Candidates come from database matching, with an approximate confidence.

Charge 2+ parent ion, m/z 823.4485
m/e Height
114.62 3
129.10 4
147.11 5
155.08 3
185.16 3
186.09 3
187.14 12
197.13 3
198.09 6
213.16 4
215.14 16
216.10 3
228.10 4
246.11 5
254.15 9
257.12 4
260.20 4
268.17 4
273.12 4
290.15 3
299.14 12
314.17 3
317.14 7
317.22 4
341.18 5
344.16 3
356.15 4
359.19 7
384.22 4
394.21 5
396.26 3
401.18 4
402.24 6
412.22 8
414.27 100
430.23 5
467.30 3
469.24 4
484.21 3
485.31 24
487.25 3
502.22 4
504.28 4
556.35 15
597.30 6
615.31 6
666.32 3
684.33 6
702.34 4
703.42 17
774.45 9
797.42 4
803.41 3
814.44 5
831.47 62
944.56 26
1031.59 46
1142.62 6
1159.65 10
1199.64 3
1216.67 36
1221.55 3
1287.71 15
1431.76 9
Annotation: 147.11 = y1+ | 260.20 = y2+ | 317.22 = y3+ | 414.27 = y4+ | 485.31 = y5+ | 556.35 = y6+ | 703.42 = y7+ | 774.45 = y8+ | 831.47 = y9+ | 944.56 = y10+ | 1031.59 = y11+ | 1159.65 = y12+ | 1216.67 = y13+ | 1287.71 = y14+ | 1431.76 = y16+ | 215.14 = b2+ | 359.19 = b4+ | 430.23 = b5+ | 487.25 = b6+ | 615.31 = b7+ | 702.34 = b8+ | 129.10 = y1-H2O+ | 396.26 = y4-H2O+ | 1142.62 = y12-NH3+ | 1199.64 = y13-NH3+ | 197.13 = b2-H2O+ | 254.15 = b3-H2O+ | 341.18 = b4-H2O+ | 412.22 = b5-H2O+ | 469.24 = b6-H2O+ | 597.30 = b7-H2O+ | 684.33 = b8-H2O+ | 797.42 = b9-H2O+ | 187.14 = a2+ | 402.24 = a5+ | 814.44 = precursor-H2O++ | 155.08 = int PG | 186.09 = int GQ | 198.09 = int QS-H2O | 216.10 = int QS | 228.10 = int TGS-H2O | 246.11 = int TGS | 257.12 = int AGQ | 268.17 = int PGL | 273.12 = int GQS | 317.14 = int TGSA | 344.16 = int SAGQ
Candidates, best first:
#1 LTGSAGQSLGAFAAPGLK, probability 0.99
Elemental formula: C73H120N20O23
Calculated monoisotopic mass: 1644.8835 Da
Share of listed intensity explained: 89%
Bonds covered: 15 of 17
Protein: Glutamate synthase [NADPH] large chain (Pden_0488, A1AZA6)
Position in protein: 1302-1319
Precursor neutral mass: 1644.882 Da
Order taken from the database: L1-T2, G3-S4

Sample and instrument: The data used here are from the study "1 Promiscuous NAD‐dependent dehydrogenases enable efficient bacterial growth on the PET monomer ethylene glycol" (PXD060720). Species of origin: Paracoccus denitrificans SD1. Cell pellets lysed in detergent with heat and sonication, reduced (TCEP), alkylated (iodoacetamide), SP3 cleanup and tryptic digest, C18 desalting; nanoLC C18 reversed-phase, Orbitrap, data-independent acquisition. The sample: material: cells. Digestion enzyme: trypsin. Fragmentation by HCD; spectra measured on Orbitrap Exploris 480.